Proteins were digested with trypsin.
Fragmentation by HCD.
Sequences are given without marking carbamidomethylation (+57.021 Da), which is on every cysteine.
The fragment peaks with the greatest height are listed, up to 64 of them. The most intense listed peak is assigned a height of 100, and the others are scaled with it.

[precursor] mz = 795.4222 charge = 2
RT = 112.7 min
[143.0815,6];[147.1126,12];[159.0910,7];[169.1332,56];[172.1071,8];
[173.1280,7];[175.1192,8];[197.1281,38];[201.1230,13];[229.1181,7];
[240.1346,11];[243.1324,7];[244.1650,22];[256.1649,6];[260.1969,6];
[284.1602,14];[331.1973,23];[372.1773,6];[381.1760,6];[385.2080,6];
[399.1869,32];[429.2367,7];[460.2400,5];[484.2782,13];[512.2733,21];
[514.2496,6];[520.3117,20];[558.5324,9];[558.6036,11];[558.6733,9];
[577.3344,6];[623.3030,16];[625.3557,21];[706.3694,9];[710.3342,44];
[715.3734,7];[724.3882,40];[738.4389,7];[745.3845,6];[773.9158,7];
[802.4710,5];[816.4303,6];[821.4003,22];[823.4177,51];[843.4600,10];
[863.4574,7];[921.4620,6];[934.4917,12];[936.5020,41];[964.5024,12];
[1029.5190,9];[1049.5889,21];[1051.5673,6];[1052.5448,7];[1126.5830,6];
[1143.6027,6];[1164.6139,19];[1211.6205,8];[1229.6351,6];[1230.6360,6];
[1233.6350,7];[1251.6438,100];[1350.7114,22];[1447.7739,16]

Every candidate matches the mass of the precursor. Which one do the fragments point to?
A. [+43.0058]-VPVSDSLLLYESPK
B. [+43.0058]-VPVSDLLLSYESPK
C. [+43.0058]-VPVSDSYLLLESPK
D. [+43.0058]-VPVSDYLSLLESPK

Answer: B
Tally of matched b and y ions: 13 for A, 16 for B, 12 for C and 12 for D.

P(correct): 99%
Fragment assignments: {"y11": 1251.6438, "internal-PV-28": 169.1332, "y7": 823.4177, "y6": 710.3342, "y8": 936.5020, "y13^2+": 724.3882, "internal-PV": 197.1281, "internal-PVSD": 399.1869, "y3": 331.1973, "y12": 1350.7114, "y2": 244.1650, "internal-PVSDL": 512.2733, "internal-PVSDLL": 625.3557, "y9": 1049.5889, "y10": 1164.6139, "y5": 623.3030, "y13": 1447.7739, "internal-PVS": 284.1602, "internal-LS": 201.1230, "y1": 147.1126, "b2": 240.1346, "internal-SDLL": 429.2367, "y11-18": 1233.6350, "internal-LS-28": 173.1280, "internal-DL": 229.1181, "b1": 143.0815, "y4": 460.2400}